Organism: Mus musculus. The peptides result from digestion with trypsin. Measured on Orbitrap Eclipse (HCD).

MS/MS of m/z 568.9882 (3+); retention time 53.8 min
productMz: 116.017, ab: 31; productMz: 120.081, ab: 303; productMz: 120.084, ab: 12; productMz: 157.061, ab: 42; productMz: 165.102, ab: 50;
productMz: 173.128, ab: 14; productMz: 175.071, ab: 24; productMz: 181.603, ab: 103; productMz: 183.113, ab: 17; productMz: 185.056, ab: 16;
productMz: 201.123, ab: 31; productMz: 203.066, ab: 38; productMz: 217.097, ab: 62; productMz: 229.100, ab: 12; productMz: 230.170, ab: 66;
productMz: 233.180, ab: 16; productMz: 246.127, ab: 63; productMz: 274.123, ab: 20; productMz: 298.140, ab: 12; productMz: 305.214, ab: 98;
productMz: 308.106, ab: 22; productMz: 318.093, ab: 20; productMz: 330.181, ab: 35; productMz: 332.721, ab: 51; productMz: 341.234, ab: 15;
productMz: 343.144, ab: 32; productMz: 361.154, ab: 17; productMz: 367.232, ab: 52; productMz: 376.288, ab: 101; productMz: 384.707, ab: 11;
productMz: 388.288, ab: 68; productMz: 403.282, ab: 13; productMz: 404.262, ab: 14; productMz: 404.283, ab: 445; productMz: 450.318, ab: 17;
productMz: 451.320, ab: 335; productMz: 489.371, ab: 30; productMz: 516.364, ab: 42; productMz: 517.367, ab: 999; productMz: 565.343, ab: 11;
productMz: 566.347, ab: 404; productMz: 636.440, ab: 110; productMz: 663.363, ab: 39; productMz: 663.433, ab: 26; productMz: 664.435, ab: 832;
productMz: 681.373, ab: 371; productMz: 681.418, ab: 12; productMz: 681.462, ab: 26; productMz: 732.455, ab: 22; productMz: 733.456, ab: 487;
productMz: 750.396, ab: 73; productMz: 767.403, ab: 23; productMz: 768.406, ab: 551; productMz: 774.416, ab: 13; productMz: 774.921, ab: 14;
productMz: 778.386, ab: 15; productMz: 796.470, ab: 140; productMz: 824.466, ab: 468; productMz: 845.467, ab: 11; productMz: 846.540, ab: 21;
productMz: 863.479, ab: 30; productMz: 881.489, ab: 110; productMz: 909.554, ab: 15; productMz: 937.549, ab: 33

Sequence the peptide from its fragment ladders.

Precursor neutral mass is 1703.943 Da (m/z 568.9882, charge state 3+).

The y ions, taken from the C-terminus, build up from water plus a proton (19.018):
y1 451.320: +432.302 = K(+304.21)
y2 566.347: +115.027 = D
y3 681.373: +115.026 = D
y4 768.406: +87.033 = S
y5 881.489: +113.083 = L/I
The gap from the last y ion to the whole peptide (MH+) is 823.46, which corresponds to an unread stretch

We read the b series from the N-terminus, starting from a proton (1.007):
b1 404.283: +403.276 = V with the terminal +304.21
b2 517.367: +113.084 = L/I
b3 664.435: +147.068 = F
b4 824.466: +160.031 = C(+57.02)
b5 937.549: +113.083 = L/I

The matched sequence, (+304.21)-VLFC(+57.02)LSDDK(+304.21), has a theoretical mass of 1703.941 Da. The mass differences alone cannot distinguish L from I.

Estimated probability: 99%
Ion assignments: 120.081 (Imm-F), 173.128 (int(LS-28)), 175.071 (int(SD-28)), 183.113 (int(LS-18)), 185.056 (int(SD-18)), 201.123 (int(LS)), 203.066 (int(SD)), 246.127 (int(C(+57.02)L-28)), 274.123 (int(C(+57.02)L)), 305.214 (cleaved tag), 308.106 (int(FC(+57.02))), 318.093 (int(SDD)), 343.144 (int(C(+57.02)LS-18)), 361.154 (int(C(+57.02)LS)), 376.288 (a1), 384.707 (y4(2+)), 404.283 (b1), 451.320 (y1), 489.371 (a2), 517.367 (b2), 566.347 (y2), 636.440 (a3), 663.363 (y3-18), 664.435 (b3), 681.373 (y3), 750.396 (y4-18), 768.406 (y4), 796.470 (a4), 824.466 (b4), 863.479 (y5-18), 881.489 (y5), 909.554 (a5), 937.549 (b5)